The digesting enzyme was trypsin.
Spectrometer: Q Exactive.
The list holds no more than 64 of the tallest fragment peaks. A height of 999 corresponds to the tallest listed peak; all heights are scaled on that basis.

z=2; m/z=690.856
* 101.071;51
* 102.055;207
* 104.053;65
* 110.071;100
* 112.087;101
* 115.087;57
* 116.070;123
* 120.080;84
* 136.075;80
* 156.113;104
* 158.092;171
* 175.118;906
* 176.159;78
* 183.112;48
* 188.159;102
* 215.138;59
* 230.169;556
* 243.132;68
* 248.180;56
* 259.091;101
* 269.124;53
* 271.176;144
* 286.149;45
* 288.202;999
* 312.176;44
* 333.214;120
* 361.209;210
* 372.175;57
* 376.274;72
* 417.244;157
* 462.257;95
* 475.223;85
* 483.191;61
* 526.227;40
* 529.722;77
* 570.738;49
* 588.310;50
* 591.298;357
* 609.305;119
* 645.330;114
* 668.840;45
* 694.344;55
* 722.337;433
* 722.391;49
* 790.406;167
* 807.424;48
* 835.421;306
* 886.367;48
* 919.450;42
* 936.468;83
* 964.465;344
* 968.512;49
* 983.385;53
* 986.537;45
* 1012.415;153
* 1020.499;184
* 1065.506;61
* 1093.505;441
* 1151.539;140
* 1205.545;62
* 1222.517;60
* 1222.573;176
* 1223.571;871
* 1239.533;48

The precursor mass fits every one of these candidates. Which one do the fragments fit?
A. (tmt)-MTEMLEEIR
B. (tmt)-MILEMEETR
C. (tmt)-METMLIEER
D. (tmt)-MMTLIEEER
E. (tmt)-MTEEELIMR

(tmt)-MTEMLEEIR (A). b and y ions matched in the spectrum: 13 for A, 3 for B, 7 for C, 3 for D and 7 for E.

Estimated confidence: 99%
Labelled peaks:
mz,ion
102.055,E immonium
104.053,M immonium
112.087,R-NH3 immonium
158.092,y1-NH3
175.118,y1
215.138,internal LE-CO
230.169,intact tag
243.132,internal LE
259.091,internal EE
271.176,y2-NH3
288.202,y2
333.214,a1
361.209,b1
372.175,internal LEE
417.244,y3
462.257,b2
475.223,internal TEML
591.298,b3
694.344,a4
722.337,b4
790.406,y6
807.424,a5
835.421,b5
919.450,y7
936.468,a6
964.465,b6
1020.499,y8
1065.506,a7
1093.505,b7